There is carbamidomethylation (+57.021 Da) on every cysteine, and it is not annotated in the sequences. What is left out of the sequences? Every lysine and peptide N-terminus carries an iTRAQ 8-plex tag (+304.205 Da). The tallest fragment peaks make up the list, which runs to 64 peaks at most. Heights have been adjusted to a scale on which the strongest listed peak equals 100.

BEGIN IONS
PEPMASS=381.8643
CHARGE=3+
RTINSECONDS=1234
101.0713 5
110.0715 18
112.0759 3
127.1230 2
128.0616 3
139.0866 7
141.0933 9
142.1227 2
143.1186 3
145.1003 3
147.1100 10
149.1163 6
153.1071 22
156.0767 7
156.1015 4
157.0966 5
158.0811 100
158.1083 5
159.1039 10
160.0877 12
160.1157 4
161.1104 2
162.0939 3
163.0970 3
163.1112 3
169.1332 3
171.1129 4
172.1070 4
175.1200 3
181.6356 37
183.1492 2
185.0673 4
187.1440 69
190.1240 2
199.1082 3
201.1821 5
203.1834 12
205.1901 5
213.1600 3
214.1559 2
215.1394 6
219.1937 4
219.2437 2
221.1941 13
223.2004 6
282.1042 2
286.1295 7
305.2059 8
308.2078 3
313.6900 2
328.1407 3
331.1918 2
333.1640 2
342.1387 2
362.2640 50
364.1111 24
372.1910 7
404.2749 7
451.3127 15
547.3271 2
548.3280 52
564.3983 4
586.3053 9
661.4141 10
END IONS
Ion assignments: none made
Suggested sequence: unassigned
Measured neutral mass: 1142.571 Da

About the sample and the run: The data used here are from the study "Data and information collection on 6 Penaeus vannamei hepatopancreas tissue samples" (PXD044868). Sample source (organism): Penaeus vannamei. Recorded for this sample: material: hepatopancreas; treatment: white spot syndrome virus infection; time: 12 h post infection. The peptides come from proteins digested with trypsin. What were the spectra measured on? Q Exactive HF.